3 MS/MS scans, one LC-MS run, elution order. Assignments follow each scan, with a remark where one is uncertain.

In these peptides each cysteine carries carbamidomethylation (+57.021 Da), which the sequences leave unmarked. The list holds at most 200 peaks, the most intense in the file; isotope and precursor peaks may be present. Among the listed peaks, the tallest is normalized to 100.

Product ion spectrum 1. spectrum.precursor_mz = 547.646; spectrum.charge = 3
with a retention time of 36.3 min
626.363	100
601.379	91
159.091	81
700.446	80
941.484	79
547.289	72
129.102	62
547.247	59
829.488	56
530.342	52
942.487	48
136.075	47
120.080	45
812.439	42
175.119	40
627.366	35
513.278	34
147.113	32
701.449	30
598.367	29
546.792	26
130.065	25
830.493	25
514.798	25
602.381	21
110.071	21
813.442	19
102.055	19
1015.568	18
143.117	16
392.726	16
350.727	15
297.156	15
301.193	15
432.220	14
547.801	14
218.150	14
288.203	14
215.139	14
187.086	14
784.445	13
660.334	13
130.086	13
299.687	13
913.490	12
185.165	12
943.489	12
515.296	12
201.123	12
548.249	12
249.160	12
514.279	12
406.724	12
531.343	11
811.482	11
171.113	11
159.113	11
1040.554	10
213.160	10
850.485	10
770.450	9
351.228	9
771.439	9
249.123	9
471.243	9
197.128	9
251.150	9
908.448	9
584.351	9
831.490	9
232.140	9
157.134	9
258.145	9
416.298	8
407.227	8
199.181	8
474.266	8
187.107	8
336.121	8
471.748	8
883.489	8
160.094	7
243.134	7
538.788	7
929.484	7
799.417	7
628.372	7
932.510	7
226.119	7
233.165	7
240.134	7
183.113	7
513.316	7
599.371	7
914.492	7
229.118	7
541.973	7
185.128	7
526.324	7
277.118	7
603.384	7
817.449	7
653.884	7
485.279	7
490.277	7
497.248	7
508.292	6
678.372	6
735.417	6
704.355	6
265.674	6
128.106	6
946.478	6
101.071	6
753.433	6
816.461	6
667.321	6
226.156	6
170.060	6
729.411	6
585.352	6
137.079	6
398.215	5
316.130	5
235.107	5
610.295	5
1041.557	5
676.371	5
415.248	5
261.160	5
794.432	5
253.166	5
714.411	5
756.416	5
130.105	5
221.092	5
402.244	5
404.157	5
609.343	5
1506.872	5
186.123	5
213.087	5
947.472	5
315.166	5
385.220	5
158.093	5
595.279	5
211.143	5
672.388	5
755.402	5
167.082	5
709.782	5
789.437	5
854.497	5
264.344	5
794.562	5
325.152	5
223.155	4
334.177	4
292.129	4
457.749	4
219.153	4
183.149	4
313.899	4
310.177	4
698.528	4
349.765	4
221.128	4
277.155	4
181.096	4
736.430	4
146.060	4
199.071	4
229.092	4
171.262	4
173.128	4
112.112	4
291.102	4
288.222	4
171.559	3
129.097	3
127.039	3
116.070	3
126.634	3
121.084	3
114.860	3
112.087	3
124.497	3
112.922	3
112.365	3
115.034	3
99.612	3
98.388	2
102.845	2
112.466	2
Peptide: LRDQLWEVANKLR
Chance of being right: 99%
Formula: C73H121N23O20; Theoretical neutral mass: 1639.9158 Da; Explained intensity: 51%; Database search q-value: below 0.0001; Precursor neutral mass: 1639.916 Da
Marked peaks: immonium Q 101.071 | immonium E 102.055 | immonium R-NH3 112.087 | VA-CO internal 143.117 | y1-NH3 158.093 | immonium W 159.091 | immonium W isotope 160.094 | VA internal 171.113 | y1 175.119 | EV-CO internal 201.123 | EV internal 229.118 | b2-NH3 253.166 | y4++ 265.674 | y2 288.203 | y5++ 301.193 | WE internal 316.130 | y6++ 350.727 | y6++ isotope 351.228 | b3 385.220 | b6-NH3++ 398.215 | b6++ 406.724 | b6++ isotope 407.227 | y7++ 415.248 | y3 416.298 | b7++ 471.243 | b7++ isotope 471.748 | a4 485.279 | y8++ 508.292 | b4 513.278 | y4-NH3 513.316 | b4 isotope 514.279 | y4 530.342 | y4 isotope 531.343 | parent-NH3+++ 541.973 | y5-NH3 584.351 | y5-NH3 isotope 585.352 | a5 598.367 | a5 isotope 599.371 | y5 601.379 | y5 isotope 602.381 | y5 2nd isotope 603.384 | b5 626.363 | b5 isotope 627.366 | b5 2nd isotope 628.372 | y6 700.446 | y6 isotope 701.449 | a6 784.445 | b6-H2O 794.432 | y7-H2O 811.482 | b6 812.439 | b6 isotope 813.442 | y7 829.488 | y7 isotope 830.493 | y7 2nd isotope 831.490 | a7 913.490 | a7 isotope 914.492 | b7 941.484 | b7 isotope 942.487 | b7 2nd isotope 943.489 | y8 1015.568 | b8 1040.554 | b8 isotope 1041.557

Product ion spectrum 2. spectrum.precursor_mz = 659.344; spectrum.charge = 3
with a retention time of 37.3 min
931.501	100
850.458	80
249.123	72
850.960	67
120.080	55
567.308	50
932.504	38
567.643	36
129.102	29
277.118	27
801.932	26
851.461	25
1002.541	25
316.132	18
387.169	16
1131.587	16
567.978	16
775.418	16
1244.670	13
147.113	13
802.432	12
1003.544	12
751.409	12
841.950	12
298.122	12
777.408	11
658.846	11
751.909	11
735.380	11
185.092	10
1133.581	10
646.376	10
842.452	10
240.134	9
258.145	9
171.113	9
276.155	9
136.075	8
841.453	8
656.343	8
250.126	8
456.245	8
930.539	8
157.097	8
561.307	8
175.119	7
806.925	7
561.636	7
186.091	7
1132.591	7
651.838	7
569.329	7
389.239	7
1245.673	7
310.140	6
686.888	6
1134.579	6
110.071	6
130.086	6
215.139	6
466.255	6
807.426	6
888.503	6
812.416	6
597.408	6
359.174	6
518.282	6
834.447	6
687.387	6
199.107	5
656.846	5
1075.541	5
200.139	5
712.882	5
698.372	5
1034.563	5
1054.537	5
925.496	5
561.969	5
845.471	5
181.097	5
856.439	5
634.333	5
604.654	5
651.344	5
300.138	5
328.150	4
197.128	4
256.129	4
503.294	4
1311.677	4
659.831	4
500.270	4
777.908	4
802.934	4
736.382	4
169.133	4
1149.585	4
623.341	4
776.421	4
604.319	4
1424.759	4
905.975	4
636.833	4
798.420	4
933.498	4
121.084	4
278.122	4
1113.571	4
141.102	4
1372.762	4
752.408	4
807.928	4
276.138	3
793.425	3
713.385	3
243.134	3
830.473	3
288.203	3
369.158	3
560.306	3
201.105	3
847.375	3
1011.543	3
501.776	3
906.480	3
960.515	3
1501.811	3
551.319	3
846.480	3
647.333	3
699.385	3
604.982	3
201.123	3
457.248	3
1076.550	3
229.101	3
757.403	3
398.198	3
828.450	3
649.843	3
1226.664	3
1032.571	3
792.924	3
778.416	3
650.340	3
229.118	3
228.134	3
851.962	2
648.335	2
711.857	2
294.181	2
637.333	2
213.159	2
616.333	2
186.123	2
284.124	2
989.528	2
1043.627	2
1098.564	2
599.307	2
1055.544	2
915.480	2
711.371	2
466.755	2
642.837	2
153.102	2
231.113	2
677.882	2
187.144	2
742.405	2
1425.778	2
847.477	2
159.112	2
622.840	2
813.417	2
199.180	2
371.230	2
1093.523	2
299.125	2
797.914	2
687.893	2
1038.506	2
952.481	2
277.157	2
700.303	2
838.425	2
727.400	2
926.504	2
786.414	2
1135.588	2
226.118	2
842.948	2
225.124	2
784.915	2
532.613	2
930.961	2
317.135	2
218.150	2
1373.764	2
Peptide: FEPTEKIENIEKEIEK
Chance of being right: 50%
Close rivals: FEPTEKIENIEKELEK (confidence 50%)
Leucine and isoleucine cannot be told apart here.
Precursor neutral mass: 1975.010 Da
Marked peaks (best match): immonium F 120.080 | immonium F isotope 121.084 | y1-H2O 129.102 | y1-NH3 130.086 | y1 147.113 | PT-CO internal 171.113 | PT-H2O internal 181.097 | PT internal 199.107 | NI-CO internal 200.139 | IE-CO internal 215.139 | IE-H2O internal 225.124 | NI internal 228.134 | IE internal 243.134 | a2 249.123 | a2 isotope 250.126 | y2-H2O 258.145 | y2 276.155 | b2 277.118 | y2 isotope 277.157 | b2 isotope 278.122 | EPT-H2O internal 310.140 | EPT internal 328.150 | y3-H2O 371.230 | y3 389.239 | PTEK internal 456.245 | PTEK internal isotope 457.248 | y4-H2O 500.270 | y8++ 501.776 | y4 518.282 | y14+++ 567.308 | y14+++ isotope 567.643 | y14+++ 2nd isotope 567.978 | PTEKI internal 569.329 | y10++ 622.840 | y5 646.376 | y11-H2O++ 677.882 | y11++ 686.888 | y11++ isotope 687.387 | y11++ 2nd isotope 687.893 | PTEKIE internal 698.372 | y12-H2O++ 742.405 | y12++ 751.409 | y12++ isotope 751.909 | y12++ 2nd isotope 752.408 | y6-H2O 757.403 | y6 775.418 | y6 isotope 776.421 | y13-H2O++ 792.924 | y13-NH3++ 793.425 | y13++ 801.932 | y13++ isotope 802.432 | y13++ 2nd isotope 802.934 | y14-H2O++ 841.453 | y14-H2O++ isotope 841.950 | y14-H2O++ 2nd isotope 842.452 | y14-H2O++ 3rd isotope 842.948 | y14++ 850.458 | y14++ isotope 850.960 | y14++ 2nd isotope 851.461 | y14++ 3rd isotope 851.962 | y7 888.503 | y15-H2O++ 905.975 | y15-H2O++ isotope 906.480 | y8 1002.541 | y8 isotope 1003.544 | y9-H2O 1113.571 | y9 1131.587 | y9 isotope 1132.591 | y10-H2O 1226.664 | y10 1244.670 | y10 isotope 1245.673 | y11 1372.762 | y11 isotope 1373.764 | y12 1501.811
Likely also present: SPMAPVTMGLASR [z=2] - y1 175.119 | b2 185.092 | b3 316.132 | b4 387.169 | y5 503.294 | y6 634.333 | y7 735.380 | y8 834.447 | y9 931.501 | y11 1133.581

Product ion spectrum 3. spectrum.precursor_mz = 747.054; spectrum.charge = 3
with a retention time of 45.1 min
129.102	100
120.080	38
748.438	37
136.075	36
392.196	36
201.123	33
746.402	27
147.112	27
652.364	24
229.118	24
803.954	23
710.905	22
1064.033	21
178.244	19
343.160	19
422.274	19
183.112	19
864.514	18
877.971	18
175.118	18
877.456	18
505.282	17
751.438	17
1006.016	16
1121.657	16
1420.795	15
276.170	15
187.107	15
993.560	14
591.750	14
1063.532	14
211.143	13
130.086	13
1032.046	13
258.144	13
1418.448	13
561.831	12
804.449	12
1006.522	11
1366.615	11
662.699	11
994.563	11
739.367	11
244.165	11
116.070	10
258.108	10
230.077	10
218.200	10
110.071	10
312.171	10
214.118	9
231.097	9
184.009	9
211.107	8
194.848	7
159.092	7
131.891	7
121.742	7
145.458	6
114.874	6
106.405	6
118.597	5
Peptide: LDNEM(+15.99)TVADLKELVTEFKK
Chance of being right: 99%
Formula: C98H163N23O34S; Theoretical neutral mass: 2238.1454 Da; Explained intensity: 46%; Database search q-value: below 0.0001; Precursor neutral mass: 2238.140 Da
Marked peaks: immonium F 120.080 | y1-H2O 129.102 | y1-NH3 130.086 | y1 147.112 | a2 201.123 | b2-H2O 211.107 | b2 229.118 | b3 343.160 | y3 422.274 | y5 652.364 | y12++ 710.905 | y6 751.438 | y7 864.514 | y8 993.560 | y8 isotope 994.563 | y17++ 1006.016 | y17++ isotope 1006.522 | y18++ 1063.532 | y18++ isotope 1064.033 | y9 1121.657 | y12 1420.795

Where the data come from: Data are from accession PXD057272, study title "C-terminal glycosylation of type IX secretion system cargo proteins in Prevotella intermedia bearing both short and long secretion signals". Material from Prevotella intermedia ATCC 25611 = DSM 20706 was analysed. Sample details: strain: ATCC 25611; medium: brain-heart infusion and tryptic soy broth with hemin, vitamin K and cysteine; time: 24 h growth. Digested with trypsin. What were the spectra measured on? Orbitrap Fusion Lumos.